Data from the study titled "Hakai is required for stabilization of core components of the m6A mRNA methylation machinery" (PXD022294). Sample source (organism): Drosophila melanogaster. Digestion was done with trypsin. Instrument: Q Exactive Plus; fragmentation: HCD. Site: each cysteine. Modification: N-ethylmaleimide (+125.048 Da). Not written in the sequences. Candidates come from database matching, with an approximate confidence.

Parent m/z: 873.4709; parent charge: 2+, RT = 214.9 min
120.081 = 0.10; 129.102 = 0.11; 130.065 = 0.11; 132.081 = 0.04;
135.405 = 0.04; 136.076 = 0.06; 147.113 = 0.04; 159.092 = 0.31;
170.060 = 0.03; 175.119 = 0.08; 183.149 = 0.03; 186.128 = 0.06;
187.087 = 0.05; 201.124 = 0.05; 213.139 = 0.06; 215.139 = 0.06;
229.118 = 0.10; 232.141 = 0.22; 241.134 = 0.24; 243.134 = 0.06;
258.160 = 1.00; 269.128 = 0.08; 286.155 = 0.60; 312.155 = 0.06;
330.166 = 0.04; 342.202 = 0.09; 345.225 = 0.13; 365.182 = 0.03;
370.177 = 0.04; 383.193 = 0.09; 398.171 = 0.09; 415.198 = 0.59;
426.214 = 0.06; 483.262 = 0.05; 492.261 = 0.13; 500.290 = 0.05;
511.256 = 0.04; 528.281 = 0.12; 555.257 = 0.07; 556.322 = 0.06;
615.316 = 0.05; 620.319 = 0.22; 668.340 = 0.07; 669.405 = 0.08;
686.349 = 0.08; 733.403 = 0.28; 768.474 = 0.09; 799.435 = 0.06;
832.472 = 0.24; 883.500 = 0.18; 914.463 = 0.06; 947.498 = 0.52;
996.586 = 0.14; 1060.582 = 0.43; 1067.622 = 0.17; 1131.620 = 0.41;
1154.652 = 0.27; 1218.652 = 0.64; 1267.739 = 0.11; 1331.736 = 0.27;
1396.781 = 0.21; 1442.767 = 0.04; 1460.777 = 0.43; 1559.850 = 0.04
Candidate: WVELSALDVLQM(+15.99)LGR (strong)
Modified residues: oxidation on M12; Monoisotopic mass: 1744.9182 Da; Precursor error: +5.2 ppm; Intensity explained: 85%; Cleavages seen: 14 of 14; Organism: Drosophila melanogaster
Fragment annotation: 175.119 y1; 232.141 y2; 345.225 y3; 492.261 y4; 620.319 y5; 733.403 y6; 832.472 y7; 947.498 y8; 1060.582 y9; 1131.620 y10; 1218.652 y11; 1331.736 y12; 1460.777 y13; 1559.850 y14; 286.155 b2; 415.198 b3; 528.281 b4; 615.316 b5; 686.349 b6; 799.435 b7; 914.463 b8; 556.322 y5-CH4SO; 669.405 y6-CH4SO; 768.474 y7-CH4SO; 883.500 y8-CH4SO; 996.586 y9-CH4SO; 1067.622 y10-CH4SO; 1154.652 y11-CH4SO; 1267.739 y12-CH4SO; 1396.781 y13-CH4SO; 1442.767 y13-H2O; 668.340 b6-H2O; 258.160 a2; 500.290 a4; 201.124 LS internal; 215.139 EL-CO internal; 229.118 VE internal; 243.134 EL internal; 312.155 ELS-H2O internal; 330.166 ELS internal; 342.202 VEL internal; 159.092 imm. W